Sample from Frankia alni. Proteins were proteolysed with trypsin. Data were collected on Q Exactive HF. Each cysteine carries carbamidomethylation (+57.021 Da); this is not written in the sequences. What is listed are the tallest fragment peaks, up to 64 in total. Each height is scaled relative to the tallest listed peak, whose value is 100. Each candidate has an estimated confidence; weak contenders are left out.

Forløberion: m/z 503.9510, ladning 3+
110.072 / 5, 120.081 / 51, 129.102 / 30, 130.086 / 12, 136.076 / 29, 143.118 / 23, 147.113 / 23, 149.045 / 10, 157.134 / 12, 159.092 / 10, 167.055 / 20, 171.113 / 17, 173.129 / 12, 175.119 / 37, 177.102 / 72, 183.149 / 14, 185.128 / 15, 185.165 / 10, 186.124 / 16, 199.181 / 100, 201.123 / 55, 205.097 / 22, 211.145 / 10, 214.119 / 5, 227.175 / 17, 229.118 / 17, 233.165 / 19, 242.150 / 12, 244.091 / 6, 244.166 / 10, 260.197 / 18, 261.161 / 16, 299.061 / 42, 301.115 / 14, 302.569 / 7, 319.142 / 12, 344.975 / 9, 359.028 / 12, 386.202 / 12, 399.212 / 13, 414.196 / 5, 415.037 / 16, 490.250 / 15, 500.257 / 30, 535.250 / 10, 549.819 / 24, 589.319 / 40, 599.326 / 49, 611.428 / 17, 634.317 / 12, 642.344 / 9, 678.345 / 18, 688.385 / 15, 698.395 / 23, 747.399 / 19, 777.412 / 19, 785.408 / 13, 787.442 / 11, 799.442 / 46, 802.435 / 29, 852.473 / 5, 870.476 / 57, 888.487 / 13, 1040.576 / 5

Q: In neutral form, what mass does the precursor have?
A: From (m/z − 1.00728) × 3 we get 1508.831 Da.

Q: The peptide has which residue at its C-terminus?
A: Arginine, written R.

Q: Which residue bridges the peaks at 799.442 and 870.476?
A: The observed gap, 71.034, agrees with the residue mass of alanine (A), 71.037.

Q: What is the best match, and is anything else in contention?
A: LIGDAGLATVVTSHR - 0.99

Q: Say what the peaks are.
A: 110.072 (imm(H)) | 175.119 (y1) | 199.181 (a2) | 227.175 (b2) | 242.150 (int(AGL)) | 244.091 (int(GDA)) | 301.115 (int(GDAG)) | 399.212 (y3) | 500.257 (y4) | 599.326 (y5) | 642.344 (y13²⁺) | 698.395 (y6) | 799.442 (y7) | 852.473 (y8-H2O) | 870.476 (y8) | 1040.576 (y10)